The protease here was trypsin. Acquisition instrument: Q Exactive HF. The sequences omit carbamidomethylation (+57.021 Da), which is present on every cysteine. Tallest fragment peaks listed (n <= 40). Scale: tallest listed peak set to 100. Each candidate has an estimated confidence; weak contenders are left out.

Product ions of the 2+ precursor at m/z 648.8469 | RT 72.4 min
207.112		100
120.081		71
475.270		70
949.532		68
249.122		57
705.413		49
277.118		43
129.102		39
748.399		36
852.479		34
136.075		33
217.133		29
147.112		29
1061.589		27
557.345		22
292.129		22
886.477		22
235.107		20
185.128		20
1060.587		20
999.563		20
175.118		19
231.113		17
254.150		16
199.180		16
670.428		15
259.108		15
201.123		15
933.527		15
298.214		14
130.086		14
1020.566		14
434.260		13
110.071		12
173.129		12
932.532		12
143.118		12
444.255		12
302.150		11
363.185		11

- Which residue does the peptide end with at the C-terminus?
  Lysine [K].

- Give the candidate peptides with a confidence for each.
  EFAPFGTITSVK (confident, 99%)

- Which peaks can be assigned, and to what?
  120.081 imm F, 129.102 y1-H2O, 130.086 y1-NH3, 147.112 y1, 249.122 a2, 259.108 b2-H2O, 277.118 b2, 302.150 PFG internal, 434.260 y4, 475.270 y9^2+, 705.413 y7, 852.479 y8, 949.532 y9, 1020.566 y10
Apparently also in the isolation window: SFGATLEIITDK/2 at m/z 647.85, with 235.107 b2, 292.129 b3, 363.185 y3, 932.532 y8, 1060.587 y10